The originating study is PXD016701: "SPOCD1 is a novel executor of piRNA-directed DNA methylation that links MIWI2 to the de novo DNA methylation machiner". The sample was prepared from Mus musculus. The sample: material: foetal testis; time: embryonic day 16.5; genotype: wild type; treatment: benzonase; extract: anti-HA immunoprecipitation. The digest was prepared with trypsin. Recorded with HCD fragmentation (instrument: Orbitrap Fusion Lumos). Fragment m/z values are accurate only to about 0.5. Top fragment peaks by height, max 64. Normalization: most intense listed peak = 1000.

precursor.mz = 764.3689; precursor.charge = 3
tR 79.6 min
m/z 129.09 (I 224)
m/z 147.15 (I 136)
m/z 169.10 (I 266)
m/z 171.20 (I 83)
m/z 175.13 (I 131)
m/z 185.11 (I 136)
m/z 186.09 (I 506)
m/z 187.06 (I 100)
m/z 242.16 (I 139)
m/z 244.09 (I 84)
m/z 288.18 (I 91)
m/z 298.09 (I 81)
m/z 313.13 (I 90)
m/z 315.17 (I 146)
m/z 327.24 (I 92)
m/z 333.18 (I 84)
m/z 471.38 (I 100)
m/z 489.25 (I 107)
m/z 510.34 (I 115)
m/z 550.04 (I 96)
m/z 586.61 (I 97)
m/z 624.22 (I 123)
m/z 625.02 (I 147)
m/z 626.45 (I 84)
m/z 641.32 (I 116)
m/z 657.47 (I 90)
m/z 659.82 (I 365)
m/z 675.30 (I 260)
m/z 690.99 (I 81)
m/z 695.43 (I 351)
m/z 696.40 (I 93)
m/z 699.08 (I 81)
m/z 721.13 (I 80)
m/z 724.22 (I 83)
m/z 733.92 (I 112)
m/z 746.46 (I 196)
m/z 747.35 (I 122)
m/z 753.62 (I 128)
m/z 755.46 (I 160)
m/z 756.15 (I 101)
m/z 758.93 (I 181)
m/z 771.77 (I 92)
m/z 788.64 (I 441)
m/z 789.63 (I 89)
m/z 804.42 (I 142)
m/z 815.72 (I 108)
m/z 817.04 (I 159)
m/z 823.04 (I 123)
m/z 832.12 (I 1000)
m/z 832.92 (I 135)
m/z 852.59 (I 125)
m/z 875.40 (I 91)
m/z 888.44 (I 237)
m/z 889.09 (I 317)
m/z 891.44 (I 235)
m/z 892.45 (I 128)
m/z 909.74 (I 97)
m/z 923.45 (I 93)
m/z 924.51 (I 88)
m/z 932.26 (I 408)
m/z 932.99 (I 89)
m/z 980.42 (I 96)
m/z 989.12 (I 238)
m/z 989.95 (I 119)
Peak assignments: b2-NH3 = 169.10, y1 = 175.13, b2 = 186.09, b3-NH3 = 298.09, b3 = 315.17, y3 = 333.18, y5 = 489.25, y10(2+) = 510.34, y13(2+) = 659.82, y7 = 675.30, y14(2+) = 695.43, y15(2+) = 788.64, y8 = 804.42, y16(2+) = 832.12, y17(2+) = 888.44, y9 = 891.44, y9 isotope = 892.45, y18(2+) = 932.26, y19(2+) = 989.12
Top hit: GQENSLSWAALDKSEGEGVASR
ID confidence: confident, 99%
Could also be: none in contention
Mods: none | Elemental formula: C95H151N29O37 | Calculated monoisotopic mass: 2290.0826 Da | Backbone bonds with an ion: 15 of 21 | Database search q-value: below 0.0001 | Protein's organism: Mus musculus | Order taken from the database: G1-Q2, A10-D12, G16-E17, G18-V19, A20-S21